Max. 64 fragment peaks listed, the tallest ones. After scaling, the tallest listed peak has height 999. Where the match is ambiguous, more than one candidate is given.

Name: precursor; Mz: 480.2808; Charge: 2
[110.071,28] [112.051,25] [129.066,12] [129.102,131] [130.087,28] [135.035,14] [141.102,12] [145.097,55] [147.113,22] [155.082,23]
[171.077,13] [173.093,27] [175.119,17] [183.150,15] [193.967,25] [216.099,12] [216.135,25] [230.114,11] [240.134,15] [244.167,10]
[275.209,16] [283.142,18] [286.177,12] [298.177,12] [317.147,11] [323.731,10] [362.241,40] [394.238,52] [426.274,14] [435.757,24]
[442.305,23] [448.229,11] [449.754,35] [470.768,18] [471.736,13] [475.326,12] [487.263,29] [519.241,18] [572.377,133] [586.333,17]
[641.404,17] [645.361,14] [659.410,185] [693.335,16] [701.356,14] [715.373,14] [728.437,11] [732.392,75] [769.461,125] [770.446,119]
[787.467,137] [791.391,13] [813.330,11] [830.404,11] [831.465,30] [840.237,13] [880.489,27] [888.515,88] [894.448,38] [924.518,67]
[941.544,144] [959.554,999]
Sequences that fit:
- ATQSPISKK (prob. 99%)
Mods: none | Chemical formula: C41H74N12O14 | Calculated monoisotopic mass: 958.5447 Da | Precursor mass error: +2.4 ppm | Stretches of unproven order: none
Peak annotations: {"parent": 959.55, "y6": 659.41, "y7": 787.47, "y5": 572.38, "y1-H2O": 129.10, "y7-H2O": 769.46, "y7-NH3": 770.45, "y8": 888.52, "a2": 145.10, "y7++": 394.24, "y3": 362.24, "y1-NH3": 130.09, "b2": 173.09, "y8-H2O++": 435.76, "b2-H2O": 155.08, "y1": 147.11, "b3-H2O": 283.14, "y6-H2O": 641.40, "y2": 275.21, "int(PISK)": 426.27, "y4": 475.33, "int(SPI)": 298.18, "int(TQS)": 317.15}

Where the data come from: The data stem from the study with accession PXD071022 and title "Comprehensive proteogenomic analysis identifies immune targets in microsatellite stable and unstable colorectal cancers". The sample material stems from Homo sapiens. Sample details: material: primary tumor tissue (colon); clinical group: colorectal adenocarcinoma; extract: HLA class I peptides (W6/32 immunoprecipitation). Enzyme: none (no digestion step). The measurements were made on Orbitrap Ascend.